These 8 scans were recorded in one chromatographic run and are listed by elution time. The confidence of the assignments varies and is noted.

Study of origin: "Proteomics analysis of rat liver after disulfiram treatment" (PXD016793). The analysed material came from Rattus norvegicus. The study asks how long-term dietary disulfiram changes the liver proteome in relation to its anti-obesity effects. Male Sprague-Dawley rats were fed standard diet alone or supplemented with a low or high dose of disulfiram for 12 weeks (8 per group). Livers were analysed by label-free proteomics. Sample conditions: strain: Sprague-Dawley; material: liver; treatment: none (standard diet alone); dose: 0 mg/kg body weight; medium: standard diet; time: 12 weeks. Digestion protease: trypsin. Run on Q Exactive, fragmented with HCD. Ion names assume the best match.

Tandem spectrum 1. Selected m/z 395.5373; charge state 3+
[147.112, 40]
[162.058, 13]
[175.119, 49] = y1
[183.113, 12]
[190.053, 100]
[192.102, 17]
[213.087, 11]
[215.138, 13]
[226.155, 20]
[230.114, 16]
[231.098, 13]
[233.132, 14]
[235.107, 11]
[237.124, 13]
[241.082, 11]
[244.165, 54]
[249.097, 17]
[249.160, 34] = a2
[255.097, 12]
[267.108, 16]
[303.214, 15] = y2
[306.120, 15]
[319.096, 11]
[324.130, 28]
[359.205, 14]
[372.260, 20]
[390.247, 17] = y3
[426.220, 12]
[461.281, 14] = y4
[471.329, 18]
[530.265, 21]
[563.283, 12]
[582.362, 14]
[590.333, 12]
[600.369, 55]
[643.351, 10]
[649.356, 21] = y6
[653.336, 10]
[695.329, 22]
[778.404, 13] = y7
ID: YIEESTASKR via the M+1 peak
Match confidence: 99%
Close rivals: none
PTMs: none
Calculated monoisotopic mass: 1182.5881 Da
Share of listed intensity explained: 19%
From protein: Mitochondrial proton/calcium exchanger protein (Letm1, Q5XIN6)

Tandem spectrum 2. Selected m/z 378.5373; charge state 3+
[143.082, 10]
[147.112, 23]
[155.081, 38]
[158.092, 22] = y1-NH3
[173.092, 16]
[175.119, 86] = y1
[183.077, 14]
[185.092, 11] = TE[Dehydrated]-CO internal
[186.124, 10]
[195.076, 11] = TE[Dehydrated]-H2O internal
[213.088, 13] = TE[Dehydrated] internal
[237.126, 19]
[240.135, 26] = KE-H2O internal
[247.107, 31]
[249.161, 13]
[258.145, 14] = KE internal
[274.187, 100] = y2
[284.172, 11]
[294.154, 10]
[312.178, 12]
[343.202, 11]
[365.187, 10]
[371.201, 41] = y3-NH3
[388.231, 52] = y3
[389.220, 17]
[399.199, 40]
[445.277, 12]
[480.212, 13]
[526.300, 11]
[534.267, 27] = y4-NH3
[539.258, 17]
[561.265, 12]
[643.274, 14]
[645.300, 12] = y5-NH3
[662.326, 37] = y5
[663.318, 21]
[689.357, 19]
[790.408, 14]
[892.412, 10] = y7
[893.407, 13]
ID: LKETE[Dehydrated]YNVR
Match confidence: 60%
Close rivals: LKET[Dehydrated]EYNVR (prob. 15%); LKE[Dehydrated]TEYNVR (prob. 10%)
Positional isomers that this scan does not fully resolve.
From protein: Arginase-1 (Arg1, P07824)

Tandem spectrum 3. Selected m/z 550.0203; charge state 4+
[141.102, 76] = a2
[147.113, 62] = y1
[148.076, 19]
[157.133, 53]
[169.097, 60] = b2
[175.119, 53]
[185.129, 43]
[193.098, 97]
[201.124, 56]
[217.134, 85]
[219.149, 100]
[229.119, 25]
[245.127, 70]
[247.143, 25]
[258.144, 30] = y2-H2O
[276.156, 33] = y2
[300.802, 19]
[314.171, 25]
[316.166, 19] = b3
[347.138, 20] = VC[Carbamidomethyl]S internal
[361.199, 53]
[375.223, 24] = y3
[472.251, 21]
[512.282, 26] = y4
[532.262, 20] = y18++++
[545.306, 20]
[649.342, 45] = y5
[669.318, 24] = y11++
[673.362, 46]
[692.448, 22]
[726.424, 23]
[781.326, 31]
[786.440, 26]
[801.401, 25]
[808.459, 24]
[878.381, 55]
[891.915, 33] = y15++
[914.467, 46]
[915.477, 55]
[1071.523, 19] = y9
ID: APFVC[Carbamidomethyl]SVVHEGLHN[Deamidated]HHVEK
Match confidence: 90%
Close rivals: none
PTMs: carbamidomethylation on C5 and deamidation on N14
Calculated monoisotopic mass: 2196.0535 Da
Error: -0.6 ppm
Share of listed intensity explained: 30%

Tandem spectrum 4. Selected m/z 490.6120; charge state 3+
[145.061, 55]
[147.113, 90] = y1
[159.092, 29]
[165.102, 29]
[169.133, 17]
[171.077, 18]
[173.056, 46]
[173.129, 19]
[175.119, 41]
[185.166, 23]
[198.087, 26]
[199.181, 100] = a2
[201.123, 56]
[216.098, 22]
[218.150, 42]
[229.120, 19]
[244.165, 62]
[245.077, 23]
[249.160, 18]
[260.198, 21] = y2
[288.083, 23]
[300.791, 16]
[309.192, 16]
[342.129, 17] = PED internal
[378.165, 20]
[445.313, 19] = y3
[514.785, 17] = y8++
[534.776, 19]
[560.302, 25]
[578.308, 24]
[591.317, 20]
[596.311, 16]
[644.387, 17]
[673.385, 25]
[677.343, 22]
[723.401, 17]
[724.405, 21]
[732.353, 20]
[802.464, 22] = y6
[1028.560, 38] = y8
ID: LIQSPEDLEK[Carbamidomethyl]LK
Match confidence: 40%
Close rivals: another sequence or form (prob. 60%)

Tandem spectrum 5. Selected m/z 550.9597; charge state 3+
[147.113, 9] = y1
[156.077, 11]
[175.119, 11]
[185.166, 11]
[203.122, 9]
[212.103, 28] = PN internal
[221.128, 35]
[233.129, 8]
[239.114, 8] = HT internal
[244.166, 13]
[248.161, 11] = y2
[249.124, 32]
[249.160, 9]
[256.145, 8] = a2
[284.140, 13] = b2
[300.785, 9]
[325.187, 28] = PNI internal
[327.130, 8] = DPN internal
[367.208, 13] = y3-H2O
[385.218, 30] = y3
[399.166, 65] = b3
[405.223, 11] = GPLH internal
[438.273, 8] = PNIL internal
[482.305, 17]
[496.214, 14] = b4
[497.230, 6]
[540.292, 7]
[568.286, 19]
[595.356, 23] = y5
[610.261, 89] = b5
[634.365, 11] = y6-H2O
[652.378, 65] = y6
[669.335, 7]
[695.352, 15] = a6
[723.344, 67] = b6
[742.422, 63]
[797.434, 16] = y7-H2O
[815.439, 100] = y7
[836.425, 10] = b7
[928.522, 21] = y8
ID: PWDPNILYGPLHTK
Match confidence: 99%
Close rivals: none
PTMs: none
Calculated monoisotopic mass: 1649.8566 Da
Error: +0.4 ppm
Share of listed intensity explained: 71%
From protein: Alpha-aminoadipic semialdehyde dehydrogenase (Aldh7a1, Q64057)
Cleavage: one end was not made by the enzyme

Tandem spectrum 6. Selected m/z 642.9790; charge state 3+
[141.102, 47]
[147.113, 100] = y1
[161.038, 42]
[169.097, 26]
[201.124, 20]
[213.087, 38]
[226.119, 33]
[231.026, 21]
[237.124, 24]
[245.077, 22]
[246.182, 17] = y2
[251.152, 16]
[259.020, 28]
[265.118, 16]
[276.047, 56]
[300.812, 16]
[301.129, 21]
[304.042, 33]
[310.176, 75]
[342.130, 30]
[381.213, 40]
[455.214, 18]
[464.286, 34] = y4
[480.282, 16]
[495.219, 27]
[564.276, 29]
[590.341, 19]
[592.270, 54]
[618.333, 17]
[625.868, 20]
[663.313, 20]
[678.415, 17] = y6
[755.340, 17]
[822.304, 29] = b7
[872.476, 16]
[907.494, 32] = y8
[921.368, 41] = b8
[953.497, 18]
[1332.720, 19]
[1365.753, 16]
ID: C[Carbamidomethyl]C[Carbamidomethyl]PQ[Ammonia-loss]VHGVVNDTIAFVK
Match confidence: 35%
Close rivals: another sequence or form (prob. 65%)

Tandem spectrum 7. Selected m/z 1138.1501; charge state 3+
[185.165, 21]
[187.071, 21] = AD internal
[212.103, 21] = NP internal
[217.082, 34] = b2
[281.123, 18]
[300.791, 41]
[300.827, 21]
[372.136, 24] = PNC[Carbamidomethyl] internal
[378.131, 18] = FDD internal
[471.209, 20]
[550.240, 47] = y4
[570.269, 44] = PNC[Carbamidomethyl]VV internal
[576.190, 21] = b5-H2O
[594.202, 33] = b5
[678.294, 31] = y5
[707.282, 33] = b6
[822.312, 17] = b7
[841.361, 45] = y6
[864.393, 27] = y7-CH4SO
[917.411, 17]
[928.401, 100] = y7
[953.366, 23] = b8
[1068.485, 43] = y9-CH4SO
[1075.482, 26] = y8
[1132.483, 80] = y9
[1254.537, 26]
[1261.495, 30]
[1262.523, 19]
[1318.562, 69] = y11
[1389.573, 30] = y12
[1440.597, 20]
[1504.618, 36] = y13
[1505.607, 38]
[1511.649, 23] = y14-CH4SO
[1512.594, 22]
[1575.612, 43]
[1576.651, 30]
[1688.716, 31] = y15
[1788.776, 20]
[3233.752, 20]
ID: SEFDDIDMSNPNC[Carbamidomethyl]VVIADAGEGFSYQNM[Oxidation]NR via the M+1 peak
Match confidence: 95%
Close rivals: none
PTMs: carbamidomethylation on C13 and oxidation on M28
Calculated monoisotopic mass: 3410.4126 Da
Share of listed intensity explained: 68%

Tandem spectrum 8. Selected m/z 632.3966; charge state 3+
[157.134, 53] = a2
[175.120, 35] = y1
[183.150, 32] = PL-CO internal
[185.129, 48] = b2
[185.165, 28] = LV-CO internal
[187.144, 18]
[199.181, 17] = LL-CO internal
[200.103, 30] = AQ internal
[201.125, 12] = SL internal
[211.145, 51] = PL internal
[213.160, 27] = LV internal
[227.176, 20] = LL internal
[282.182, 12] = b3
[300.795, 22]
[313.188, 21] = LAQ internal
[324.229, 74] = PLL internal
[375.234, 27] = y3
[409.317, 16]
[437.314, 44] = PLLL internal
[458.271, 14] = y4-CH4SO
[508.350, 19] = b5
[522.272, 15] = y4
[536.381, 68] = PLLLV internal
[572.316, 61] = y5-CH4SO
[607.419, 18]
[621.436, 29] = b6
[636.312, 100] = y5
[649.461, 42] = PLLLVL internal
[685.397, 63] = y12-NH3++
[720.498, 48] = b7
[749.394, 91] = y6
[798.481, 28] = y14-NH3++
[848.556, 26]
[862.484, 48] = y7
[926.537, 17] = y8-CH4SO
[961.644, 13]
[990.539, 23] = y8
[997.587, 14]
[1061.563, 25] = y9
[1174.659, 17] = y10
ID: LAPLLLVLAQLINM[Oxidation]SLR via the M+1 peak
Match confidence: 90%
Close rivals: none
PTMs: oxidation on M14
Calculated monoisotopic mass: 1893.1485 Da
Share of listed intensity explained: 91%